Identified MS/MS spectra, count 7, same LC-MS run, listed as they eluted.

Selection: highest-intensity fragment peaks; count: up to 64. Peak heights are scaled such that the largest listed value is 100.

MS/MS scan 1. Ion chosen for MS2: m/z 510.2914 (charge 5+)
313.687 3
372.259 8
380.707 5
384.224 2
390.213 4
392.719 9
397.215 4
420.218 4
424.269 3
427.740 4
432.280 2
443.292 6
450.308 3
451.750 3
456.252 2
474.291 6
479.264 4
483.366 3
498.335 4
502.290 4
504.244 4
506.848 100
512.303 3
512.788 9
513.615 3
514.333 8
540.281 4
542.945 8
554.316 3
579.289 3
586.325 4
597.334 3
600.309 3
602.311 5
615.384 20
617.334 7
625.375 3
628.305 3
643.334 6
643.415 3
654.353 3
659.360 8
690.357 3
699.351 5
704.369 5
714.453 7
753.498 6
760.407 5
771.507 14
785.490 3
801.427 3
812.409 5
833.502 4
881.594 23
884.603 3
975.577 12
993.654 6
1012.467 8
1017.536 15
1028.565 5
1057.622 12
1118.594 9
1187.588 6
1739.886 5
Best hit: ASGPERTIPITREEKPAVTAAPKK
P(correct): 0.90
Assigned peaks:
313.687 3 n/a
372.259 8 y3
380.707 5 n/a
384.224 2 n/a
390.213 4 n/a
392.719 9 n/a
397.215 4 n/a
420.218 4 n/a
424.269 3 n/a
427.740 4 n/a
432.280 2 n/a
443.292 6 y4
450.308 3 n/a
451.750 3 n/a
456.252 2 n/a
474.291 6 n/a
479.264 4 n/a
483.366 3 n/a
498.335 4 n/a
502.290 4 n/a
504.244 4 n/a
506.848 100 n/a
512.303 3 n/a
512.788 9 n/a
513.615 3 n/a
514.333 8 y5
540.281 4 n/a
542.945 8 n/a
554.316 3 n/a
579.289 3 n/a
586.325 4 n/a
597.334 3 n/a
600.309 3 n/a
602.311 5 n/a
615.384 20 y6
617.334 7 n/a
625.375 3 n/a
628.305 3 n/a
643.334 6 n/a
643.415 3 n/a
654.353 3 n/a
659.360 8 n/a
690.357 3 n/a
699.351 5 b7
704.369 5 n/a
714.453 7 y7
753.498 6 n/a
760.407 5 b14-H2O^2+
771.507 14 n/a
785.490 3 y8
801.427 3 n/a
812.409 5 n/a
833.502 4 n/a
881.594 23 n/a
884.603 3 n/a
975.577 12 y18^2+
993.654 6 n/a
1012.467 8 n/a
1017.536 15 b19^2+
1028.565 5 n/a
1057.622 12 n/a
1118.594 9 n/a
1187.588 6 n/a
1739.886 5 n/a

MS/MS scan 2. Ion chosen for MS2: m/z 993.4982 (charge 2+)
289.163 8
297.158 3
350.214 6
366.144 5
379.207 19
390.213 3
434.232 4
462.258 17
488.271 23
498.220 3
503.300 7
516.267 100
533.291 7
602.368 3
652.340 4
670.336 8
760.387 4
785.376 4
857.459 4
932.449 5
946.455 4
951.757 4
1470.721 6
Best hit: VAAHHPGDFTPSVHASLDK
P(correct): 0.90
Assigned peaks:
289.163 8 n/a
297.158 3 n/a
350.214 6 n/a
366.144 5 n/a
379.207 19 b4
390.213 3 n/a
434.232 4 n/a
462.258 17 y4
488.271 23 a5
498.220 3 n/a
503.300 7 n/a
516.267 100 b5
533.291 7 y5
602.368 3 n/a
652.340 4 b7-H2O
670.336 8 b7
760.387 4 n/a
785.376 4 b8
857.459 4 n/a
932.449 5 b9
946.455 4 n/a
951.757 4 n/a
1470.721 6 y14

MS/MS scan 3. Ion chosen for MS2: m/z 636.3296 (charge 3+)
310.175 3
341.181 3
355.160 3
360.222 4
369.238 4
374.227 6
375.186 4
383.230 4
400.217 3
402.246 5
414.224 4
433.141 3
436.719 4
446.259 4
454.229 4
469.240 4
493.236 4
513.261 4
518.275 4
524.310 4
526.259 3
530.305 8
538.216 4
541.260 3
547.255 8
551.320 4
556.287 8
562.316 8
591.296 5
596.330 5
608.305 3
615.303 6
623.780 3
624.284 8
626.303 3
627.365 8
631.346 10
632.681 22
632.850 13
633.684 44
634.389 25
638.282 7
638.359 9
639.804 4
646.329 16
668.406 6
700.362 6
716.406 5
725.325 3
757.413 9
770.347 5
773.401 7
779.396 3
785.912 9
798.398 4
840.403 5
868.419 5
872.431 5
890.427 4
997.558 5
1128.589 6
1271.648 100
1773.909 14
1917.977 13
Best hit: FENRVPEKQKLFQED
P(correct): 0.90
Assigned peaks:
310.175 3 n/a
341.181 3 n/a
355.160 3 n/a
360.222 4 n/a
369.238 4 n/a
374.227 6 n/a
375.186 4 n/a
383.230 4 n/a
400.217 3 n/a
402.246 5 n/a
414.224 4 n/a
433.141 3 n/a
436.719 4 b7^2+
446.259 4 n/a
454.229 4 y7^2+
469.240 4 n/a
493.236 4 n/a
513.261 4 n/a
518.275 4 y8^2+
524.310 4 n/a
526.259 3 n/a
530.305 8 n/a
538.216 4 y4
541.260 3 n/a
547.255 8 b4
551.320 4 n/a
556.287 8 b9-NH3^2+
562.316 8 n/a
591.296 5 n/a
596.330 5 n/a
608.305 3 n/a
615.303 6 n/a
623.780 3 n/a
624.284 8 n/a
626.303 3 n/a
627.365 8 n/a
631.346 10 n/a
632.681 22 n/a
632.850 13 n/a
633.684 44 n/a
634.389 25 n/a
638.282 7 n/a
638.359 9 n/a
639.804 4 n/a
646.329 16 b5
668.406 6 n/a
700.362 6 n/a
716.406 5 n/a
725.325 3 n/a
757.413 9 n/a
770.347 5 n/a
773.401 7 n/a
779.396 3 y6
785.912 9 n/a
798.398 4 n/a
840.403 5 n/a
868.419 5 n/a
872.431 5 b7
890.427 4 y7-NH3
997.558 5 n/a
1128.589 6 b9
1271.648 100 n/a
1773.909 14 b14
1917.977 13 n/a

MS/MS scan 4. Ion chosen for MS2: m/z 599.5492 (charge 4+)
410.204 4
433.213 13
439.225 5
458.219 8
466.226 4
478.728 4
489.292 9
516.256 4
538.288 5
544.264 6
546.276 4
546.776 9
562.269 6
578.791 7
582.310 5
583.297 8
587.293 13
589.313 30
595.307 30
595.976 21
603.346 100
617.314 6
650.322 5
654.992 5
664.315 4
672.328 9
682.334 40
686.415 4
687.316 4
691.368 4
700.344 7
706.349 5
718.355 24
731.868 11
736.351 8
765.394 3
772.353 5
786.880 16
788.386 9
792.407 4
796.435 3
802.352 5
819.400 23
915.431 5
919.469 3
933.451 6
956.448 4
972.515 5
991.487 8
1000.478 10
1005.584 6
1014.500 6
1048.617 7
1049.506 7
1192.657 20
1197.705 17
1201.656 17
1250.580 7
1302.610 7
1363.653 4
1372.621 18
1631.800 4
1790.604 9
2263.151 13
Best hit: IYSHYKQATVGDVNTERPGM(+15.99)L
P(correct): 0.95
Assigned peaks:
410.204 4 y7^2+
433.213 13 y4
439.225 5 n/a
458.219 8 y8-H2O^2+
466.226 4 n/a
478.728 4 n/a
489.292 9 n/a
516.256 4 int. SHYK
538.288 5 n/a
544.264 6 n/a
546.276 4 n/a
546.776 9 b9^2+
562.269 6 n/a
578.791 7 n/a
582.310 5 n/a
583.297 8 n/a
587.293 13 n/a
589.313 30 y5
595.307 30 n/a
595.976 21 n/a
603.346 100 n/a
617.314 6 n/a
650.322 5 n/a
654.992 5 b17^3+
664.315 4 b5
672.328 9 n/a
682.334 40 b12^2+
686.415 4 n/a
687.316 4 n/a
691.368 4 n/a
700.344 7 y6-H2O
706.349 5 b19^3+
718.355 24 y6
731.868 11 b13^2+
736.351 8 n/a
765.394 3 n/a
772.353 5 n/a
786.880 16 n/a
788.386 9 n/a
792.407 4 b6
796.435 3 n/a
802.352 5 n/a
819.400 23 y7
915.431 5 y8-H2O
919.469 3 n/a
933.451 6 y8
956.448 4 n/a
972.515 5 n/a
991.487 8 b8
1000.478 10 n/a
1005.584 6 n/a
1014.500 6 y9-H2O
1048.617 7 n/a
1049.506 7 n/a
1192.657 20 n/a
1197.705 17 n/a
1201.656 17 n/a
1250.580 7 n/a
1302.610 7 n/a
1363.653 4 b12
1372.621 18 n/a
1631.800 4 n/a
1790.604 9 n/a
2263.151 13 n/a

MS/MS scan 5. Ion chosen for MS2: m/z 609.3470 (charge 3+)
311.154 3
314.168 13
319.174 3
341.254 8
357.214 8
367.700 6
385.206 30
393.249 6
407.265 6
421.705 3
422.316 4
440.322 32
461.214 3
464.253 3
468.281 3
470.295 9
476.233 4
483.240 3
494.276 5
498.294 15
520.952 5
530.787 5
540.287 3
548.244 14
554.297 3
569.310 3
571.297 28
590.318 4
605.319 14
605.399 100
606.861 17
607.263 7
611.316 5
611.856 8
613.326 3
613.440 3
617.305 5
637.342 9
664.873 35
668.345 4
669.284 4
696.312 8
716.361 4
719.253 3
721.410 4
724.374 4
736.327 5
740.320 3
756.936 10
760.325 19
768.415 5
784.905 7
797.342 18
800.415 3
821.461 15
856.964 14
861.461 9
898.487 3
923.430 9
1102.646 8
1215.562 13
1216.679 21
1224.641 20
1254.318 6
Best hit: IAEAIPELKASIKKGEE
P(correct): 0.99
Assigned peaks:
311.154 3 n/a
314.168 13 b3
319.174 3 n/a
341.254 8 n/a
357.214 8 a4
367.700 6 n/a
385.206 30 b4
393.249 6 n/a
407.265 6 n/a
421.705 3 n/a
422.316 4 n/a
440.322 32 n/a
461.214 3 n/a
464.253 3 n/a
468.281 3 int. PELK
470.295 9 a5
476.233 4 n/a
483.240 3 n/a
494.276 5 n/a
498.294 15 b5
520.952 5 n/a
530.787 5 n/a
540.287 3 n/a
548.244 14 n/a
554.297 3 n/a
569.310 3 n/a
571.297 28 n/a
590.318 4 y5
605.319 14 n/a
605.399 100 n/a
606.861 17 n/a
607.263 7 n/a
611.316 5 n/a
611.856 8 n/a
613.326 3 n/a
613.440 3 n/a
617.305 5 n/a
637.342 9 n/a
664.873 35 y12^2+
668.345 4 n/a
669.284 4 n/a
696.312 8 n/a
716.361 4 n/a
719.253 3 n/a
721.410 4 y13^2+
724.374 4 b7
736.327 5 n/a
740.320 3 n/a
756.936 10 y14^2+
760.325 19 n/a
768.415 5 n/a
784.905 7 n/a
797.342 18 n/a
800.415 3 n/a
821.461 15 y15^2+
856.964 14 y16^2+
861.461 9 y8
898.487 3 n/a
923.430 9 n/a
1102.646 8 y10
1215.562 13 n/a
1216.679 21 n/a
1224.641 20 n/a
1254.318 6 n/a

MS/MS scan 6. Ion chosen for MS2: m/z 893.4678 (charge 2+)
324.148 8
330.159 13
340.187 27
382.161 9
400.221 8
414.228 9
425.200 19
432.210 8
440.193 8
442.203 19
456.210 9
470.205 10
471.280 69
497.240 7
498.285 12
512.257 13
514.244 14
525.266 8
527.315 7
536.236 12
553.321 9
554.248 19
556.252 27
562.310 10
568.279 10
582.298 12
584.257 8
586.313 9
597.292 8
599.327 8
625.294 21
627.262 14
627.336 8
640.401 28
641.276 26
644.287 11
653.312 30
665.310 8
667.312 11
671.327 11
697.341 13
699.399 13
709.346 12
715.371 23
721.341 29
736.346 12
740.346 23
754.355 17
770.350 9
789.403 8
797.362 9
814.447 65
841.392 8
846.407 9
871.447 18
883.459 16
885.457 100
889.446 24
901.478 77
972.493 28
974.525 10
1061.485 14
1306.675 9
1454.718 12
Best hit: MALGKDVVSPPETEVTL
P(correct): 0.90
Assigned peaks:
324.148 8 n/a
330.159 13 n/a
340.187 27 n/a
382.161 9 n/a
400.221 8 int. GKDV
414.228 9 n/a
425.200 19 int. PPET
432.210 8 n/a
440.193 8 n/a
442.203 19 n/a
456.210 9 n/a
470.205 10 n/a
471.280 69 n/a
497.240 7 n/a
498.285 12 n/a
512.257 13 n/a
514.244 14 n/a
525.266 8 n/a
527.315 7 n/a
536.236 12 n/a
553.321 9 n/a
554.248 19 int. PPETE
556.252 27 n/a
562.310 10 y5
568.279 10 n/a
582.298 12 n/a
584.257 8 n/a
586.313 9 n/a
597.292 8 n/a
599.327 8 n/a
625.294 21 n/a
627.262 14 n/a
627.336 8 n/a
640.401 28 n/a
641.276 26 n/a
644.287 11 n/a
653.312 30 int. PPETEV
665.310 8 n/a
667.312 11 n/a
671.327 11 n/a
697.341 13 n/a
699.399 13 n/a
709.346 12 n/a
715.371 23 b7
721.341 29 n/a
736.346 12 n/a
740.346 23 n/a
754.355 17 n/a
770.350 9 n/a
789.403 8 n/a
797.362 9 n/a
814.447 65 b8
841.392 8 n/a
846.407 9 n/a
871.447 18 n/a
883.459 16 b9-H2O
885.457 100 y8
889.446 24 n/a
901.478 77 b9
972.493 28 y9
974.525 10 n/a
1061.485 14 n/a
1306.675 9 n/a
1454.718 12 b14

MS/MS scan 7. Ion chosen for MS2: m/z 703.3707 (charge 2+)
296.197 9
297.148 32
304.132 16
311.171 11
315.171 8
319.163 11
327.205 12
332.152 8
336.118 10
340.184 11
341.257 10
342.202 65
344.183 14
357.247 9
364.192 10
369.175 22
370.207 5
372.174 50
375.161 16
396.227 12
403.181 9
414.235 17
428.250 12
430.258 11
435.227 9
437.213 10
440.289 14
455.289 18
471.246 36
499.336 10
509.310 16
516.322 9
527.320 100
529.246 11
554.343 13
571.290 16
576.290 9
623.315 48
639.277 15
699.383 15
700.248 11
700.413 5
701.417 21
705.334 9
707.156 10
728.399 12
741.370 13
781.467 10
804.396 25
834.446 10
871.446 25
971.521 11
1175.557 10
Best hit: (+42.01)-SLEVTRATAGM(+15.99)VL
P(correct): 0.99
Assigned peaks:
296.197 9 n/a
297.148 32 n/a
304.132 16 n/a
311.171 11 n/a
315.171 8 n/a
319.163 11 n/a
327.205 12 n/a
332.152 8 n/a
336.118 10 n/a
340.184 11 n/a
341.257 10 n/a
342.202 65 n/a
344.183 14 a3
357.247 9 n/a
364.192 10 n/a
369.175 22 n/a
370.207 5 n/a
372.174 50 b3
375.161 16 n/a
396.227 12 n/a
403.181 9 n/a
414.235 17 n/a
428.250 12 n/a
430.258 11 n/a
435.227 9 y4
437.213 10 n/a
440.289 14 n/a
455.289 18 n/a
471.246 36 b4
499.336 10 n/a
509.310 16 n/a
516.322 9 n/a
527.320 100 n/a
529.246 11 n/a
554.343 13 n/a
571.290 16 n/a
576.290 9 n/a
623.315 48 n/a
639.277 15 n/a
699.383 15 n/a
700.248 11 n/a
700.413 5 n/a
701.417 21 n/a
705.334 9 n/a
707.156 10 n/a
728.399 12 b6
741.370 13 n/a
781.467 10 n/a
804.396 25 n/a
834.446 10 y8
871.446 25 n/a
971.521 11 b9
1175.557 10 b11

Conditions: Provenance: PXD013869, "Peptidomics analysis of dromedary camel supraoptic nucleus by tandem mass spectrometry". Material from Camelus dromedarius was analysed. Conditions of this sample: run type: fraction series; material: supraoptic nucleus; setting: winter; extract: aqueous 2,5-dihydroxybenzoic acid extract, C18 HPLC fraction. Digestion protocol: none (no protease). Run on impact HD.